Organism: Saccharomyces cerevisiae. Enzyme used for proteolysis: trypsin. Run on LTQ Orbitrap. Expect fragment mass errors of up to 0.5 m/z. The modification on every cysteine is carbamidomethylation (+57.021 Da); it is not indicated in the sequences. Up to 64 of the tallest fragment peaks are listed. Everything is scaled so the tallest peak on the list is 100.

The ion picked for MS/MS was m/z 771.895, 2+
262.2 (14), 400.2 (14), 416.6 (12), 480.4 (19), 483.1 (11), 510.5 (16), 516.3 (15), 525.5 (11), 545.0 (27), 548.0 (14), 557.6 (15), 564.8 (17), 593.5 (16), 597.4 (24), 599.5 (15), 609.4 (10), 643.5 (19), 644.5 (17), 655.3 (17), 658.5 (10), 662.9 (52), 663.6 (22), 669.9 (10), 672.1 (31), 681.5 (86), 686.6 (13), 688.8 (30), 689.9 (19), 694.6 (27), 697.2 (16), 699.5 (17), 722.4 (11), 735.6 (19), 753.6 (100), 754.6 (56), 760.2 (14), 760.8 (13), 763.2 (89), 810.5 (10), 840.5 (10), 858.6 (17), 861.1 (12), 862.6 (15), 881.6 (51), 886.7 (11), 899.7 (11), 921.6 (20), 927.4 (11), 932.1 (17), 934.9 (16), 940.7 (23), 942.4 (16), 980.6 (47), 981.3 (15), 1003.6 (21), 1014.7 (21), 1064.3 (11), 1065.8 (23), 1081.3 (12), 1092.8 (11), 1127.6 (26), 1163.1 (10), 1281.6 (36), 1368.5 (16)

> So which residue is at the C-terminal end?
That is arginine (R).

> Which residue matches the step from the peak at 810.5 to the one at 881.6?
The residue matching the gap of 71.1 is alanine (A), residue mass 71.0.

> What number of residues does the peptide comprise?
The peptide has 14 residues.

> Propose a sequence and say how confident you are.
TVQSFVAEGNELSR[Label:13C(6)] [0.99]

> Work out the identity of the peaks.
* 510.5 = y4
* 681.5 = y6 +GN
* 810.5 = y7 +E
* 881.6 = y8 +A
* 980.6 = y9 +V
* 1127.6 = y10 +F
* 672.1 = y12++ +QS
* 862.6 = b8
* 763.2 = p-H2O++

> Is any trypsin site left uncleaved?
No.

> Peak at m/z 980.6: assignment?
m/z: 980.6 | Ion: y9 | Description: the last 9 residues (VAEGNELSR), charge 1+